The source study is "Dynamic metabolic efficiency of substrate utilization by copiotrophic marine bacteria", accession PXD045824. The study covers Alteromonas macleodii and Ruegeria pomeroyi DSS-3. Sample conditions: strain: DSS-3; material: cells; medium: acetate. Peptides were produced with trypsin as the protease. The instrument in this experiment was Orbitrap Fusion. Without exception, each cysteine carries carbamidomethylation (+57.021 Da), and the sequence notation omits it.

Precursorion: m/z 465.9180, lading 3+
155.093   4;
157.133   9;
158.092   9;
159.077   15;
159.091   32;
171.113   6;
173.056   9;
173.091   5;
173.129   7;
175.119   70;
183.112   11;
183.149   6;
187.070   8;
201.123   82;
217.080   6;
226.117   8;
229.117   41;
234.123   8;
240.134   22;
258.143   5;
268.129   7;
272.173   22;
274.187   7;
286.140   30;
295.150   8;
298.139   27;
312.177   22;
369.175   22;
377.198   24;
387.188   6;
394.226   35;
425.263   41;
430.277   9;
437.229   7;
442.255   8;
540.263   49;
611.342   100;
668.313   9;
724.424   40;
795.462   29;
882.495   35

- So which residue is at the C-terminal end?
  R = arginine.

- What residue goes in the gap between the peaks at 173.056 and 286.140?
  The gap amounts to 113.084; the matching residue is leucine or isoleucine (L/I) at residue mass 113.084.

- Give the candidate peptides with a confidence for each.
  DGLDLSAIWIHR
Probability correct: 0.99
Runners-up: -

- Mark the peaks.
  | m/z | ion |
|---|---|
| 158.092 | y1-NH3 |
| 159.077 | internal SA |
| 159.091 | immonium W |
| 171.113 | internal GL |
| 173.056 | b2 |
| 173.129 | internal LS-CO |
| 175.119 | y1 |
| 183.112 | internal LS-H2O |
| 201.123 | internal LS |
| 229.117 | internal LD |
| 258.143 | a3 |
| 268.129 | b3-H2O |
| 286.140 | b3 |
| 295.150 | y2-NH3 |
| 312.177 | y2 |
| 387.188 | internal DLSA |
| 425.263 | y3 |
| 437.229 | internal WIH |
| 611.342 | y4 |
| 724.424 | y5 |
| 795.462 | y6 |
| 882.495 | y7 |